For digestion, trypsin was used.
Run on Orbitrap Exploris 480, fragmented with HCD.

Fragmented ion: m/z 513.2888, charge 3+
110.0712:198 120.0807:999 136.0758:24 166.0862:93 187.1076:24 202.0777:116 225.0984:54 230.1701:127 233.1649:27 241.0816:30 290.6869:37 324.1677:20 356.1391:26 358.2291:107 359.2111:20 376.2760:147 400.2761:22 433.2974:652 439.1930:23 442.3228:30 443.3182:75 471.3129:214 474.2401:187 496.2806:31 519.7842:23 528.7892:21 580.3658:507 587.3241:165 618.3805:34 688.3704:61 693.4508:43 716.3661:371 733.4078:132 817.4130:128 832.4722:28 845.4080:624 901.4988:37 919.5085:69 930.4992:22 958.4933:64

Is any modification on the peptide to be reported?
Yes, list a TMT 6/10/11-plex tag on the N-terminus and a TMT 6/10/11-plex tag on K9.

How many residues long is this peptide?
Its length is 9 residues.

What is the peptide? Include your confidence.
[+229.1629]-EDLEEIFGK[+229.1629] (99%)

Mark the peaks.
  120.0807 F immonium
  230.1701 intact tag
  290.6869 y3²⁺
  359.2111 b1
  376.2760 y1
  433.2974 y2
  474.2401 b2
  580.3658 y3
  587.3241 b3
  688.3704 a4
  693.4508 y4
  716.3661 b4
  817.4130 a5
  845.4080 b5
  930.4992 a6
  958.4933 b6

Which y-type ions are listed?
y1, y2, y3 and y4.